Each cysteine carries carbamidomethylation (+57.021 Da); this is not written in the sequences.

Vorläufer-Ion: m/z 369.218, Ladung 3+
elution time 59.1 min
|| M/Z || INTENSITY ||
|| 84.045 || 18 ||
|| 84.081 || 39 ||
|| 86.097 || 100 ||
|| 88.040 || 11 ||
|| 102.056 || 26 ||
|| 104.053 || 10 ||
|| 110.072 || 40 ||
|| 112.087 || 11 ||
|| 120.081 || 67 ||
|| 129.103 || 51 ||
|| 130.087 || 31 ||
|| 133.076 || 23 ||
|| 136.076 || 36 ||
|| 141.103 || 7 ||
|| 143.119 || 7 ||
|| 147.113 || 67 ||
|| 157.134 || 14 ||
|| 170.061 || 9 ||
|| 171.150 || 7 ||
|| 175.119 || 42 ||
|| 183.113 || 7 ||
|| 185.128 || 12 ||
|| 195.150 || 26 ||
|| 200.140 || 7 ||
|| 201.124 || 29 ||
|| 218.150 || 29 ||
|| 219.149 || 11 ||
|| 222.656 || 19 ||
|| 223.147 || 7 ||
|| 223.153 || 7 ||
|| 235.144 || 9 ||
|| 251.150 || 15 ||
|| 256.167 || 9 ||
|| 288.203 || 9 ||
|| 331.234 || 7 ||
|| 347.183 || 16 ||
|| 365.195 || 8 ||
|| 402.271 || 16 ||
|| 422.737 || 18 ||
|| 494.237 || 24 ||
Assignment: HINEPLAIAK
Confidence: 99%
Could also be: none
Molecular formula: C50H84N14O14 | Monoisotopic mass: 1104.6291 Da | Bond coverage: 7 of 9 | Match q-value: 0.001 | Protein's organism: Caenorhabditis elegans | Neutral mass: 1104.632 Da | Order not shown by the fragments: H1-I2, P5-L6
Fragment matches:
| m/z | ion |
|---|---|
| 86.097 | imm. L/I |
| 147.113 | y1 |
| 129.103 | y1-H2O |
| 110.072 | imm. H |
| 84.081 | imm. K-NH3 |
| 130.087 | y1-NH3 |
| 218.150 | y2 |
| 201.124 | y2-NH3 |
| 102.056 | imm. E |
| 494.237 | b4 |
| 84.045 | imm. E-H2O |
| 402.271 | y4 |
| 347.183 | b3-H2O |
| 251.150 | b2 |
| 157.134 | internal LA-CO |
| 185.128 | internal LA |
| 256.167 | internal AIA |
| 365.195 | b3 |
| 331.234 | y3 |
| 200.140 | y2-H2O |
| 223.153 | a2 |

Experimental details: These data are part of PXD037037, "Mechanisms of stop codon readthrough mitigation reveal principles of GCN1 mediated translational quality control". The study covers Caenorhabditis elegans and Homo sapiens. The protein sample was treated with trypsin for digestion. Spectra from Q Exactive HF, fragmentation method HCD.